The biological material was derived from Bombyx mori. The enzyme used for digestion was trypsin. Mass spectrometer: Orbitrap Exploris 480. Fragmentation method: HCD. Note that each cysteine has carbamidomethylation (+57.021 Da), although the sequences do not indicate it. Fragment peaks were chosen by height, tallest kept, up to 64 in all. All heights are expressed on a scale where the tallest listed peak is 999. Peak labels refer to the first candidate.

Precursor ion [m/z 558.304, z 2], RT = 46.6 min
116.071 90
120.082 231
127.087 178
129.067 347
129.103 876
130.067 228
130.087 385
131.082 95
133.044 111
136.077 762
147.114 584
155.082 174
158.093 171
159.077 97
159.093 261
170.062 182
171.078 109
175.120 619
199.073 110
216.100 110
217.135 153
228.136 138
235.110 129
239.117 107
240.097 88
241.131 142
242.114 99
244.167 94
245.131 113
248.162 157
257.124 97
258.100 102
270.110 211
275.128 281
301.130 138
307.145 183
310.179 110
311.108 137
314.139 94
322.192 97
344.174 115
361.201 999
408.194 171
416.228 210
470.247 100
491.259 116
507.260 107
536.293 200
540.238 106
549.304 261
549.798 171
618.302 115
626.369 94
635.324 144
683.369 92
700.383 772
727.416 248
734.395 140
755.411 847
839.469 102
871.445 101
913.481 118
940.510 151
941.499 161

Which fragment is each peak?
175.120 (y1); 361.201 (y2); 700.383 (y5); 159.077 (b2); 416.228 (b4); 626.369 (b6); 755.411 (b7); 941.499 (b8); 158.093 (y1-NH3); 344.174 (y2-NH3); 940.510 (y7-NH3); 242.114 (b3-H2O); 131.082 (a2); 727.416 (a7); 549.304 (precursor-H2O++); 549.798 (precursor-NH3++); 159.093 (imm(W))

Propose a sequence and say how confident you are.
GTTRPIEWR
Assignment confidence: 0.99

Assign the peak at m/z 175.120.
Ion: y1. m/z: 175.120. Corresponds to the last residue (R), charge 1+.

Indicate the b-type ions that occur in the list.
b2, b4, b6, b7 and b8.

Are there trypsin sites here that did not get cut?
No, none.